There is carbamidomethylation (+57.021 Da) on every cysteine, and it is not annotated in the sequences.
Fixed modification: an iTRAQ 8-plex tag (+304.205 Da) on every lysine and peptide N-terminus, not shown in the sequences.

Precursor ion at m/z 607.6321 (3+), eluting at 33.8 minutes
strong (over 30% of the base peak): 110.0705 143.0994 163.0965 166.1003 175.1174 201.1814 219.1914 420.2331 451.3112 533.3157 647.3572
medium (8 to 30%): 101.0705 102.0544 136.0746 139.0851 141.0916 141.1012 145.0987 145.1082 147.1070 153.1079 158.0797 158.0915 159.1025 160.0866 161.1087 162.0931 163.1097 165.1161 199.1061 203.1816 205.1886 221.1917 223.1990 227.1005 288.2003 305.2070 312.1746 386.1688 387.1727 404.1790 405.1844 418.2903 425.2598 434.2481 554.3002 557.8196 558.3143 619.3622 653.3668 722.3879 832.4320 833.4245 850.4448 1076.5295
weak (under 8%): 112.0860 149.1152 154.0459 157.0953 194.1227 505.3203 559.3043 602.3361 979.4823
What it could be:
1) DLNPEQS[Phospho]VELHR: near certain, 99%
Mods: phosphorylation on S7 | Chemical formula: C67[13C]7H122N22[15N]O28P | Calculated mass: 1819.8772 Da | Precursor mass error: -1.5 ppm | Order not fixed by the main ion series: P4-S7
Annotation:
m/z 420.2331: b_1
m/z 647.3572: b_3
m/z 175.1174: y_1
m/z 110.0705: imm. H
m/z 533.3157: b_2
m/z 850.4448: y_7-H3PO4
m/z 101.0705: imm. Q
m/z 425.2598: y_3
m/z 305.2070: cleaved tag
m/z 722.3879: y_6-H3PO4
m/z 102.0544: imm. E
m/z 554.3002: y_4
m/z 312.1746: y_2
m/z 653.3668: y_5
m/z 619.3622: a_3
m/z 158.0915: y_1-NH3
m/z 1076.5295: y_9-H3PO4
m/z 112.0860: imm. R-NH3
m/z 505.3203: a_2
m/z 979.4823: y_8-H3PO4

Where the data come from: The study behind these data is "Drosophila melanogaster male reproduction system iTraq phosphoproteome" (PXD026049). Source organism: Drosophila melanogaster. Conditions of this sample: material: male reproductive system (testis, accessory gland, ejaculatory duct, ejaculatory bulb); extract: TiO2 phosphopeptide enrichment; mixed conditions: Wolbachia wMel-infected and uninfected males, 3 replicates each. Enzyme: trypsin. Instrument: Q Exactive HF; fragmentation: HCD.